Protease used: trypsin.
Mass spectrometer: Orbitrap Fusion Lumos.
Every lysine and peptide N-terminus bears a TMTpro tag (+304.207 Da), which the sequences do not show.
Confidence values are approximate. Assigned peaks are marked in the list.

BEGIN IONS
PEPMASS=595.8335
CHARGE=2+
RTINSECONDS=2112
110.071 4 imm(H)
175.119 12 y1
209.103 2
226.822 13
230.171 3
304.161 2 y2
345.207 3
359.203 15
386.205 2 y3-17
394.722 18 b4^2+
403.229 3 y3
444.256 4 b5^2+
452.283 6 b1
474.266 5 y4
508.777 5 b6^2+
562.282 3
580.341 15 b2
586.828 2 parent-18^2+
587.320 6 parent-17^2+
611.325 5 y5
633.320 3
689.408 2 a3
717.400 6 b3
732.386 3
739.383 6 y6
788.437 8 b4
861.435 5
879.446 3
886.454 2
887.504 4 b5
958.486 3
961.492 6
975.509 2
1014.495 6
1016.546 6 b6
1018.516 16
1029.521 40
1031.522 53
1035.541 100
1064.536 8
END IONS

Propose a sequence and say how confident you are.
FQHAVER
Reliability: near certain, 99%
Not ruled out: none close

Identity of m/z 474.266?
m/z 474.266 is assigned as y4, that is, the last 4 residues (AVER), charge 1+.